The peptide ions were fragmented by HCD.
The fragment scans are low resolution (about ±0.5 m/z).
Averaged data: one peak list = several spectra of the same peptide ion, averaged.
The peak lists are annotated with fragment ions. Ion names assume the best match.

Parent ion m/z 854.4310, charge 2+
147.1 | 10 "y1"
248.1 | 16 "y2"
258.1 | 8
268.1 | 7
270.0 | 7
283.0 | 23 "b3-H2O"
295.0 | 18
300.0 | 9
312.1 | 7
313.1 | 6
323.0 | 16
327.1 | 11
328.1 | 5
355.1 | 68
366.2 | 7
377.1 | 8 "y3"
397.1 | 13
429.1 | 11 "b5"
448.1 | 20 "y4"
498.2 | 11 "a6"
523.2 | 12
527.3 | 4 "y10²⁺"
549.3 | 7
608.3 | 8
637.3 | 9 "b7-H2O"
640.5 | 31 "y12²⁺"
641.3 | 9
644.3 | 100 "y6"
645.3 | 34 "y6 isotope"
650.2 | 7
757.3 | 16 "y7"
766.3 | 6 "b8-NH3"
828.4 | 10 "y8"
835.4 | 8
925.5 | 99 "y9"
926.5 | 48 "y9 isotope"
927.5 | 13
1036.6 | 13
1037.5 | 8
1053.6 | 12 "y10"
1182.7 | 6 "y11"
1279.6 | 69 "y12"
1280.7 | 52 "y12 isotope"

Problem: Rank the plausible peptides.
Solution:
1. ENGGAPEQPALPVAETK - 99%

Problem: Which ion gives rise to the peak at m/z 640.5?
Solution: m/z: 640.5 | Ion: y12²⁺ | Description: the last 12 residues (PEQPALPVAETK), charge 2+